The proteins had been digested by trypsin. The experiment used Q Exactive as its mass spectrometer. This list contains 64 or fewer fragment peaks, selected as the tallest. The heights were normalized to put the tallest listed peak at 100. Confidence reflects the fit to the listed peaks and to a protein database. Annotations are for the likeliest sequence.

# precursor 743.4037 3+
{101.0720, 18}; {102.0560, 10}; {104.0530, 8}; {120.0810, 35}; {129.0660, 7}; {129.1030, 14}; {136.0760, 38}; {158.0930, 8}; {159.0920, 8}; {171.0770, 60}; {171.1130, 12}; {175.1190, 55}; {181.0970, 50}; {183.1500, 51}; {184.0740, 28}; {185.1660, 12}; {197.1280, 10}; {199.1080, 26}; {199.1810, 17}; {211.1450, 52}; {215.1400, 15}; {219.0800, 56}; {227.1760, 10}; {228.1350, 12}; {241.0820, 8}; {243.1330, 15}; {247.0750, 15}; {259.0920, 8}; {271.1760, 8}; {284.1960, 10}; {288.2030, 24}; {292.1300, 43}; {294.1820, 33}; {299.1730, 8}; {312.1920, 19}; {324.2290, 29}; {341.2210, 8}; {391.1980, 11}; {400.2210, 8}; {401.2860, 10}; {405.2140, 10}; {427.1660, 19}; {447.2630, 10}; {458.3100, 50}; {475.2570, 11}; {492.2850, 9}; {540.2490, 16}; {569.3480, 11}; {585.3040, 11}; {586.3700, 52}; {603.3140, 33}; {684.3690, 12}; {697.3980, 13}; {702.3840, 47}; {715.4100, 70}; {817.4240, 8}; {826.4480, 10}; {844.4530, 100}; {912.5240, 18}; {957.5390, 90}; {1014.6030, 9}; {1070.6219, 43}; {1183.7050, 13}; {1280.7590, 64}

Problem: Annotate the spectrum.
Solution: 175.1190 (y1), 288.2030 (y2), 401.2860 (y3), 458.3100 (y4), 586.3700 (y5), 715.4100 (y6), 844.4530 (y7), 957.5390 (y8), 1070.6219 (y9), 1183.7050 (y10), 1280.7590 (y11), 247.0750 (b2), 158.0930 (y1-NH3), 271.1760 (y2-NH3), 697.3980 (y6-H2O), 826.4480 (y7-H2O), 427.1660 (b4-H2O), 540.2490 (b5-H2O), 219.0800 (a2), 171.1130 (GL internal), 181.0970 (PT-H2O internal), 183.1500 (PL-CO internal), 197.1280 (VP internal), 199.1080 (PT internal), 199.1810 (LL-CO internal), 211.1450 (PL internal), 215.1400 (TI internal), 227.1760 (LL internal), 228.1350 (QV internal), 241.0820 (EE-H2O internal), 243.1330 (LE internal), 259.0920 (EE internal), 284.1960 (GLL internal), 292.1300 (YQ internal), 294.1820 (PTI-H2O internal), 299.1730 (QGL internal), 312.1920 (PTI internal), 324.2290 (PLL internal), 391.1980 (YQV internal), 405.2140 (IYQ internal), 475.2570 (PTIY internal), 603.3140 (PTIYQ internal), 702.3840 (PTIYQV internal), 101.0720 (immonium Q), 102.0560 (immonium E), 104.0530 (immonium M), 136.0760 (immonium Y)

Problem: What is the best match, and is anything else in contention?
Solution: DMPTIYQVPLLLEEQGLLR (prob. 0.99)

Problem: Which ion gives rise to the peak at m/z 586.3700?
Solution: The m/z 586.3700 peak is y5, meaning the last 5 residues (QGLLR), charge 1+.